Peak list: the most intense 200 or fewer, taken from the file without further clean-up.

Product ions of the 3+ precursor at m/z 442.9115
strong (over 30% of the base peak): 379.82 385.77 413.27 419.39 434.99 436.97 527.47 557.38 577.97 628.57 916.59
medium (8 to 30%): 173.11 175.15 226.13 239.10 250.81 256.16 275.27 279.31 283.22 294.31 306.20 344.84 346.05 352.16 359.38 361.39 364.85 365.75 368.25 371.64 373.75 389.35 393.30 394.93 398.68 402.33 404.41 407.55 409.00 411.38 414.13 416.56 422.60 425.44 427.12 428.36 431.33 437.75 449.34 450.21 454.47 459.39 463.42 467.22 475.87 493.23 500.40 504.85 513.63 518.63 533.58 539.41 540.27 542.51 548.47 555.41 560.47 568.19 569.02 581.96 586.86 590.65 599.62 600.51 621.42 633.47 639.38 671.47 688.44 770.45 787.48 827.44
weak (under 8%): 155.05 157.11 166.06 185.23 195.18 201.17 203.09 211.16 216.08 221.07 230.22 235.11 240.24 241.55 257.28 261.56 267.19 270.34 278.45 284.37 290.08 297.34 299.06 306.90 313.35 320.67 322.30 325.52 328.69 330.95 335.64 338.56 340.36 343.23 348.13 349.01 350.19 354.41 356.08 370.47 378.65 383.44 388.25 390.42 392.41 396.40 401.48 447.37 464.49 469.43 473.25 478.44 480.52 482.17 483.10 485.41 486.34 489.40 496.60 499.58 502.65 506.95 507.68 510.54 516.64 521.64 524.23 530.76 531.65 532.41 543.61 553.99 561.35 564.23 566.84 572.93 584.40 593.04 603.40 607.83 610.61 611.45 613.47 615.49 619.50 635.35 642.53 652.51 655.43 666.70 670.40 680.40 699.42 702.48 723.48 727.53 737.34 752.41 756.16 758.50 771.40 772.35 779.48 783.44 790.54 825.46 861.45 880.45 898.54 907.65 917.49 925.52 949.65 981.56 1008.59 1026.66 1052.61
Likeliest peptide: ATTHEVMGPKKK
Probability: 99%
PTMs: none
Elemental formula: C57H99N17O17S
Monoisotopic mass: 1325.7126 Da
Error: +0.1 ppm
Explained intensity: 32%
Cleavages seen: 9 of 11
Order not shown by the fragments: P9-K10
Matched peaks: 173.11 (b2); 250.81 (y4(2+)); 256.16 (b3-H2O); 275.27 (y2); 279.31 (y5(2+)); 344.84 (y6(2+)); 385.77 (b7(2+) or y10(3+)); 419.39 (y11(3+)); 436.97 (parent-H2O(3+)); 500.40 (y4); 527.47 (y9(2+)); 539.41 (y5-H2O); 540.27 (b5); 557.38 (y5); 577.97 (y10(2+)); 628.57 (y11(2+)); 639.38 (b6); 688.44 (y6); 770.45 (b7 or y7-NH3); 787.48 (y7); 827.44 (b8); 916.59 (y8); 917.49 (y8 13C); 1052.61 (b10)

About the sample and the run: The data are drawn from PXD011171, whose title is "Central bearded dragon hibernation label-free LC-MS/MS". The sample comes from Pogona vitticeps. Proteolysis: trypsin. Acquired on Orbitrap Fusion Lumos. Fragment masses are of low resolution, good to about 0.5 m/z.